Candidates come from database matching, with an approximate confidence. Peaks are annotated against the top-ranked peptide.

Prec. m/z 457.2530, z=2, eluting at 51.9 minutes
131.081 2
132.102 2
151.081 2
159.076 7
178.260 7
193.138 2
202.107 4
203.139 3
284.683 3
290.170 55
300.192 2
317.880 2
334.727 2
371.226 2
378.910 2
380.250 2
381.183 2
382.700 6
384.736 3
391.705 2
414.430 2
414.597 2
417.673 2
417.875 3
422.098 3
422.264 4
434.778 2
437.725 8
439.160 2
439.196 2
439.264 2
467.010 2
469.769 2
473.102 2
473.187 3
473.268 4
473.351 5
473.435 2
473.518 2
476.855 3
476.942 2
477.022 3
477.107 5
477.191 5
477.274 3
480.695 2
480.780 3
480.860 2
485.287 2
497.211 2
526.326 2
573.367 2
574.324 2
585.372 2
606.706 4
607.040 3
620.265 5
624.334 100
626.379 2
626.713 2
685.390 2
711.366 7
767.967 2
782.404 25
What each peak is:
m/z 132.102: y1 +L
m/z 203.139: y2 +A
m/z 290.170: y3 +S
m/z 574.324: y6 +QGV
m/z 624.334: b6
m/z 711.366: b7 +S
m/z 782.404: b8 +A
m/z 371.226: y4-18
m/z 131.081: int(SA-28)
m/z 159.076: int(SA)
Top hit: LPEQGVSAL (prob. 0.70); else EPINGLSAL (prob. 0.25)
Different peptides fit this precursor.

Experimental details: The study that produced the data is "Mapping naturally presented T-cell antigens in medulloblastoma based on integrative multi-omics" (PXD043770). Sample source (organism): Homo sapiens. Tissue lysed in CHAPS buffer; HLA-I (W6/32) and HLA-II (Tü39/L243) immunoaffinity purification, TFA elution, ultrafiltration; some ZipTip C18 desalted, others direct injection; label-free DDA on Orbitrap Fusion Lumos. Recorded for this sample: material: brain tumor tissue; clinical group: medulloblastoma; extract: HLA class I immunoprecipitation (W6/32). A protease was not used on the sample before the peptides were measured. Acquisition details: instrument Orbitrap Fusion Lumos, fragmentation CID.